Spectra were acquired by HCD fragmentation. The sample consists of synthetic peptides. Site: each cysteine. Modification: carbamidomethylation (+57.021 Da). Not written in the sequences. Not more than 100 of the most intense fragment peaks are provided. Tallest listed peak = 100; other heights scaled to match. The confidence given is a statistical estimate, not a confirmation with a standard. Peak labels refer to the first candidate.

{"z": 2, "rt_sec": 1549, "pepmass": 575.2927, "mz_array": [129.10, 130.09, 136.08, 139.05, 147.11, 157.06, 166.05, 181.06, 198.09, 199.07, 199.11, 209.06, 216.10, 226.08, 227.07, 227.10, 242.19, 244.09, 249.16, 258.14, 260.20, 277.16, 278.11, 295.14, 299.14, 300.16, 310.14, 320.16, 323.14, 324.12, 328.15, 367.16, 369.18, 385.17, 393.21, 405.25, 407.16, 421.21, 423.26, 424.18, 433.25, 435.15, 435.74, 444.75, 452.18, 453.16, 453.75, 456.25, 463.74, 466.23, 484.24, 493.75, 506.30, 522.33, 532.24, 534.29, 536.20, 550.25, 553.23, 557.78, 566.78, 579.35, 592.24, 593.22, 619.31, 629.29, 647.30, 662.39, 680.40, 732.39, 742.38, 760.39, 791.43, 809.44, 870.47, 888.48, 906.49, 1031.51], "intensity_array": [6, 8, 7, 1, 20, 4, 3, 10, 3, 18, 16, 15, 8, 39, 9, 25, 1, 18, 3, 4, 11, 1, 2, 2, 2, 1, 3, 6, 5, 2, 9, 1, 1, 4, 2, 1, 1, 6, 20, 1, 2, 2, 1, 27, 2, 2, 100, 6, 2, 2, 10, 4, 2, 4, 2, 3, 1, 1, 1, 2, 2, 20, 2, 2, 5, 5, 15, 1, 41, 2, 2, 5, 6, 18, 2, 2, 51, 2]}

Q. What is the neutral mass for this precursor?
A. The expression (m/z − 1.00728) × 2 evaluates to 1148.571 Da.

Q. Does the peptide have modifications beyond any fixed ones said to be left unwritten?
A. None.

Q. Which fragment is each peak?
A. y1-H2O+ = 129.10 | y1-NH3+ = 130.09 | immonium Y = 136.08 | y1+ = 147.11 | internal PE-CO = 199.11 | a2+ = 216.10 | b2-H2O+ = 226.08 | b2-NH3+ = 227.07 | internal PE = 227.10 | y2-H2O+ = 242.19 | b2+ = 244.09 | internal YI-CO = 249.16 | internal TGV = 258.14 | y2+ = 260.20 | internal YI = 277.16 | internal PET-H2O = 310.14 | internal GVY = 320.16 | b3-H2O+ = 323.14 | b3-NH3+ = 324.12 | internal PET = 328.15 | internal PETG = 385.17 | y3-H2O+ = 405.25 | internal TGVY = 421.21 | y3+ = 423.26 | internal GVYI = 433.25 | y8-H2O++ = 444.75 | b4-H2O+ = 452.18 | b4-NH3+ = 453.16 | y8++ = 453.75 | internal PETGV = 484.24 | y4+ = 522.33 | b5-H2O+ = 553.23 | parent-NH3++ = 566.78 | y5+ = 579.35 | internal PETGVY = 647.30 | y6-H2O+ = 662.39 | y6+ = 680.40 | y7-H2O+ = 791.43 | y7+ = 809.44 | y8-H2O+ = 888.48 | y8+ = 906.49

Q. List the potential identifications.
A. ENPETGVYIK
Confidence in the match: 0.99

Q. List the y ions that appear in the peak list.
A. y1, y2, y3, y4, y5, y6, y7 and y8.

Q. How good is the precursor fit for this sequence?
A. Calculation gives m/z 575.2930, hence an error of -0.4 ppm.

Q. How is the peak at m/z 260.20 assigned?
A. The annotation at m/z 260.20 is y2+, which stands for the last 2 residues (IK), charge 1+.

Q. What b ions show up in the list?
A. b2.